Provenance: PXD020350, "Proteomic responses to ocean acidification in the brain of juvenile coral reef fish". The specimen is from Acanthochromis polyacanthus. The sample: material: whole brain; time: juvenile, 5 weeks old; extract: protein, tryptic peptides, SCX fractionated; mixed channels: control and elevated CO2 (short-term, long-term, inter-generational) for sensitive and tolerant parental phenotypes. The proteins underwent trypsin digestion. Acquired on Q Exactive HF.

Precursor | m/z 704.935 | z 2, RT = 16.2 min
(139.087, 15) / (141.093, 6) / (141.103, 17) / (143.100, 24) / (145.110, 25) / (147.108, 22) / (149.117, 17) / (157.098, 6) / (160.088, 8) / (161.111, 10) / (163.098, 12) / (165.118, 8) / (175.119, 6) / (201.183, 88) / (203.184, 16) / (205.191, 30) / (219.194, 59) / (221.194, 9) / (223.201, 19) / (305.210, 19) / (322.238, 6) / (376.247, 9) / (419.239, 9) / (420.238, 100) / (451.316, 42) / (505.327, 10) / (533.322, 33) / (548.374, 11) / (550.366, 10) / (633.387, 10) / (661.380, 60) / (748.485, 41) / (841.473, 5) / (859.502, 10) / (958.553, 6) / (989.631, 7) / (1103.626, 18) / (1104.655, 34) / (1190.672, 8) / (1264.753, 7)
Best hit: [iTRAQ8plex]-DLQPTVK[iTRAQ8plex] (highly likely)
Molecular formula: C49[13C]14H109N15[15N]2O18 | Calculated mass: 1407.8547 Da | Matched intensity: 39% | Bond coverage: 4 of 6 | Organism: Acanthochromis polyacanthus | Precursor neutral mass: 1407.855 Da | Order not fixed by the main ion series: P4-V6
Interpreted peaks: {"y1+": 451.316, "y4+": 748.485, "y6+": 989.631, "b1+": 420.238, "b2+": 533.322, "b3+": 661.380, "b6+": 958.553, "b5-H2O+": 841.473, "a2+": 505.327, "a3+": 633.387, "cleaved tag": 305.210}